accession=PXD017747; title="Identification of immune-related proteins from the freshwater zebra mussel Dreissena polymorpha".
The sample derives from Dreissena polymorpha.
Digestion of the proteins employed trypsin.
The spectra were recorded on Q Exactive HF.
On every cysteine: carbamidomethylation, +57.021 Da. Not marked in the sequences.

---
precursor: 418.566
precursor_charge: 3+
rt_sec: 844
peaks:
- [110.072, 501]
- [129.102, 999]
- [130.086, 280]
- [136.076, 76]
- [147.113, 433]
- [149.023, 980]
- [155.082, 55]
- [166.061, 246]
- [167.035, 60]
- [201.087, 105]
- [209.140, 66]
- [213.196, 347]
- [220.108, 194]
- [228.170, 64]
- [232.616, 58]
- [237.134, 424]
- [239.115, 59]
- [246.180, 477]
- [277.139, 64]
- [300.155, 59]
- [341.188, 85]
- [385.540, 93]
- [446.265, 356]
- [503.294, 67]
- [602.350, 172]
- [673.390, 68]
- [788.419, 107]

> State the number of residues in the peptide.
12 residues.

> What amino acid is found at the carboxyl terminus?
Lysine, i.e. K.

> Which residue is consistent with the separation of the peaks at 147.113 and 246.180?
A difference of 99.067 is observed; it matches valine (V), residue mass 99.068.

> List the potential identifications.
#1 VHTKDAGVAEVK | 99%

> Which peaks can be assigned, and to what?
m/z 110.07: immonium H
m/z 129.10: y1-H2O
m/z 130.09: y1-NH3
m/z 147.11: y1
m/z 201.09: internal-AE
m/z 209.14: a2
m/z 228.17: y2-H2O
m/z 237.13: b2
m/z 239.12: internal-HT
m/z 246.18: y2
m/z 300.16: internal-VAE
m/z 385.54: y11+++
m/z 446.27: y4
m/z 602.35: y6
m/z 673.39: y7
m/z 788.42: y8